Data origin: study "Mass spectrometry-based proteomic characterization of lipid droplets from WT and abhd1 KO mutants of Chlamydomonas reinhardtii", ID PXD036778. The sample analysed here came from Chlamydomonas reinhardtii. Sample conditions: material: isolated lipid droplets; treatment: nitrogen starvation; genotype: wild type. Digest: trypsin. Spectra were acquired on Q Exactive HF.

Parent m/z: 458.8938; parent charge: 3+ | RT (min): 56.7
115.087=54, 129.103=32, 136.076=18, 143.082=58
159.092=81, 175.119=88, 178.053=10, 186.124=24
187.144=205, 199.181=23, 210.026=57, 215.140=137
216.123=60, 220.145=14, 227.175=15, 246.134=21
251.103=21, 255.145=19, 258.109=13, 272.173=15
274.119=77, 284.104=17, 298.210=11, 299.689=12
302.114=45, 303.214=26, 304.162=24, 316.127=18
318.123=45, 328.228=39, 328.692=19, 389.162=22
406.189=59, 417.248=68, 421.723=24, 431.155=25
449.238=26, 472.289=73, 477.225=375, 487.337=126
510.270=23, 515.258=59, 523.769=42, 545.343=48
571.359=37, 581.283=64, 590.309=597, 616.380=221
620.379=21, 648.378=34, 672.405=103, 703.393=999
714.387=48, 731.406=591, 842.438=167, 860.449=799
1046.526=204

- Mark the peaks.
  115.09 a2 | 143.08 b2 | 159.09 W immonium | 175.12 y1 | 186.12 a3 | 258.11 internal AAD | 274.12 internal DW-CO | 299.69 y5-H2O++ | 302.11 internal DW | 303.21 y2 | 421.72 y7-H2O++ | 431.16 internal DWE | 487.34 y4 | 515.26 y8-NH3++ | 523.77 y8++ | 581.28 y9++ | 616.38 y5 | 714.39 y6-NH3 | 731.41 y6 | 842.44 y7-H2O | 860.45 y7 | 1046.53 y8

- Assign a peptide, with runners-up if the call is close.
    AAADWEDEALKR: secure

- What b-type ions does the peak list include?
  b2.